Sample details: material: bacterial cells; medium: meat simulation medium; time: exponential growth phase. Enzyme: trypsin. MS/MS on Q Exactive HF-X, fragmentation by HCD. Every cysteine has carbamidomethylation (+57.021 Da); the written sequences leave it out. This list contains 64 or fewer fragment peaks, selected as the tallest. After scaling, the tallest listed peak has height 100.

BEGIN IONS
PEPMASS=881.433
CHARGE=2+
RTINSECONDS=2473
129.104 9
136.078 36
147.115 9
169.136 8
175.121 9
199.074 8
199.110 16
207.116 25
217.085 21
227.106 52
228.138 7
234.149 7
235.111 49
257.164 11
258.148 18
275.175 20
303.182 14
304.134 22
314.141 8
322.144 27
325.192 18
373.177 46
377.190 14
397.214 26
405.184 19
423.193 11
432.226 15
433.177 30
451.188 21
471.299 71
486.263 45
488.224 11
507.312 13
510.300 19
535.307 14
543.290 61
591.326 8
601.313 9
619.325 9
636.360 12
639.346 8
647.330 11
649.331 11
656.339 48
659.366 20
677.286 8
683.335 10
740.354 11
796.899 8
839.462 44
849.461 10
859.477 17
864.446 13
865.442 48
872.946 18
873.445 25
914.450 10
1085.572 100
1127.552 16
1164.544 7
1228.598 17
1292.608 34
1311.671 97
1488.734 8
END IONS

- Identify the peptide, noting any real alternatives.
  #1 YASEPEPESINIEQR (confident, 99%)

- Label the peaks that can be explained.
  - y9, 1085.57
- y11, 1311.67
- y9++, 543.29
- int(EP), 227.11
- b2, 235.11
- y11++, 656.34
- imm. Y, 136.08
- b4-H2O, 433.18
- b3, 322.14
- a2, 207.12
- b3-H2O, 304.13
- b4, 451.19
- int(SE), 217.09
- y7, 859.48
- int(EP-CO), 199.11
- y3, 432.23
- y2, 303.18
- a4, 423.19
- y11-H2O++, 647.33
- y1, 175.12
- int(SEP), 314.14
- b6, 677.29
- int(SE-H2O), 199.07
- int(IN), 228.14

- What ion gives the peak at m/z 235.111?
  Ion: b2. m/z: 235.111. Corresponds to the first 2 residues (YA), charge 1+.